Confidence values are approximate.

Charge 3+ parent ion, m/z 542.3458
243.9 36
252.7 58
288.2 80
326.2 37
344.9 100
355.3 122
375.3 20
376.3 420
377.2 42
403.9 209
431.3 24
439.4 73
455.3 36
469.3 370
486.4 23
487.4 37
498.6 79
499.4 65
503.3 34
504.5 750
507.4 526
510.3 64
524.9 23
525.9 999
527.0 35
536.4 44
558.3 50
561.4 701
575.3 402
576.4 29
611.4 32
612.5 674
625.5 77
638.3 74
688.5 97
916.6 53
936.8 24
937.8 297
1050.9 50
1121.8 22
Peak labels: 376.3 -> y1; 504.5 -> y2; 252.7 -> y2++; 575.3 -> y3; 288.2 -> y3++; 688.5 -> y4; 344.9 -> y4++; 916.6 -> y6; 507.4 -> y7++; 612.5 -> b4; 355.3 -> b5++; 403.9 -> b6++; 937.8 -> b7; 469.3 -> b7++; 525.9 -> b8++; 1121.8 -> b9; 561.4 -> b9++; 625.5 -> b10++; 486.4 -> y2-H2O; 487.4 -> y2-NH3; 558.3 -> y3-NH3; 377.2 -> y1 isotope; 576.4 -> y3 isotope
Possible identities:
1) [TMT6plex]-GLVLPPMLAQK[TMT6plex] (0.99)
Modifications: a TMT 6/10/11-plex tag on the N-terminus and a TMT 6/10/11-plex tag on K11
Molecular formula: C70[13C]8H135N15[15N]2O17S
Calculated monoisotopic mass: 1624.0152 Da
Precursor mass error: +0.2 ppm
Protein match: proline--tRNA ligase (PAPYR_8004, A0ABQ8UBN1)
Position in protein: 363-373
Organism: Paratrimastix pyriformis
Order not fixed by the main ion series: G1-L4

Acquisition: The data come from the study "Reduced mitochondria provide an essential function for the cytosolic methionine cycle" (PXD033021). Sampled organism(s): Paratrimastix pyriformis. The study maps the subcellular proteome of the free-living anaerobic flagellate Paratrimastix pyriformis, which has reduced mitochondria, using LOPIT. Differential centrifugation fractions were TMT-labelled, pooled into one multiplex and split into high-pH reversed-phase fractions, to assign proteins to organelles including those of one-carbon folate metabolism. Recorded for this sample: material: cells; tmt channels: differential centrifugation subcellular fractions (LOPIT). Enzyme used for proteolysis: trypsin. Data were collected with CID fragmentation on Orbitrap Fusion. Low-resolution MS/MS; allow 0.5 m/z on fragment masses.